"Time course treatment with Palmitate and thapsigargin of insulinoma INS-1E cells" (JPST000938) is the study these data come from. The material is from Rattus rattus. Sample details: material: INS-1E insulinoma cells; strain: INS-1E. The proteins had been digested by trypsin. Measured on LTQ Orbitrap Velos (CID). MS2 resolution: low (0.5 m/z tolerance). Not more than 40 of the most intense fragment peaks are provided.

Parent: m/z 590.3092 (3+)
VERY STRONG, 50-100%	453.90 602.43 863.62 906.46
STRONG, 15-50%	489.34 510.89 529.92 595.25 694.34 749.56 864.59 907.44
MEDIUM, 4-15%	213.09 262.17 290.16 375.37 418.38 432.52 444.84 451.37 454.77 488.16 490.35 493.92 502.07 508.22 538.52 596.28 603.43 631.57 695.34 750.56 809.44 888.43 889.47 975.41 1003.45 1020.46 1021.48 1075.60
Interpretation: (+42.01)-M(+15.99)EFDLAAALGPGSK(+304.21), 90%
Elemental formula: C71[13C]7H125N18[15N]O25S
Calculated monoisotopic mass: 1767.9020 Da
Error: +2.1 ppm
Explained intensity: 40%
Cleavages seen: 4 of 13
Residues the ladder does not order: M1-L5, G10-S13
Peak identities: b8++ (453.90), y5 (749.56), y3 or y10++ (595.25), b5 (694.34), b9++ (510.89), y5++ (375.37), y5 M+1 (750.56), b9-H2O++ (502.07), b5 M+1 (695.34), y2 or y9++ (538.52), b9 (1020.46), y1 (451.37), y9 (1075.60), y8-H2O++ (493.92), b9 M+1 (1021.48)